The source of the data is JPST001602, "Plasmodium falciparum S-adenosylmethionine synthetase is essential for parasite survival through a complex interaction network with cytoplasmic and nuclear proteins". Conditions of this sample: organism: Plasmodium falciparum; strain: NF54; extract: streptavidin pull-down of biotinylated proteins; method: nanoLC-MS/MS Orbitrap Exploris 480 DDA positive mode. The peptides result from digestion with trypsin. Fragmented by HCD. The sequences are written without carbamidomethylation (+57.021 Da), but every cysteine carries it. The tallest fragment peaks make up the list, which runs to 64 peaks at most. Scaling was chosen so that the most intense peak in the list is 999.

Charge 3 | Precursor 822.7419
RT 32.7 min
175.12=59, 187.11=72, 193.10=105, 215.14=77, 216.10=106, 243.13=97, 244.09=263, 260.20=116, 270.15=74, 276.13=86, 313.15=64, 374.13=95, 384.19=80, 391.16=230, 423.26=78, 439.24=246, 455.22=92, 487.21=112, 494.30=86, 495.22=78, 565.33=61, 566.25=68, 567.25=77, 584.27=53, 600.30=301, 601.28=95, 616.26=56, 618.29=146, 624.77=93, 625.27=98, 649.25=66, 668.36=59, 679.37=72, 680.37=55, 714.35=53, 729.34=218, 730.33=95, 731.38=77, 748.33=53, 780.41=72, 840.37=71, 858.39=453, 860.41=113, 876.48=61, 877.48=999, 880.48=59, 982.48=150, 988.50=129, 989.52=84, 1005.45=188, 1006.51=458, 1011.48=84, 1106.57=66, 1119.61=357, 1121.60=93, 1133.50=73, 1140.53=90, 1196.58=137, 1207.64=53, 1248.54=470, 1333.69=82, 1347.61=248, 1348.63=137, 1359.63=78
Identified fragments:
215.14  internal IE-CO
216.10  internal TN
243.13  internal IE
244.09  internal NE
260.20  y2
276.13  internal FQ
313.15  internal PTN
384.19  internal PTNA
391.16  internal FQD
423.26  y3
439.24  y8 2+
455.22  internal PTNAA
487.21  b4
494.30  y4
565.33  y5
567.25  b9 2+
600.30  b5
616.26  b10-NH3 2+
618.29  internal PTNAAY
624.77  b10 2+
625.27  b10 2+ isotope
679.37  y6
729.34  b6
731.38  y13 2+
780.41  y7
840.37  b7-H2O
858.39  b7
877.48  y8
988.50  y9-H2O
1005.45  b8
1006.51  y9
1119.61  y10
1133.50  b9
1248.54  b10
1333.69  y12
1347.61  b11
Peptide: KNEDIEEFQDVIEPTNAAYIK [99%]
Modified residues: none; Molecular formula: C109H168N26O39; Precursor error: +3.1 ppm; Bond coverage: 16 of 20; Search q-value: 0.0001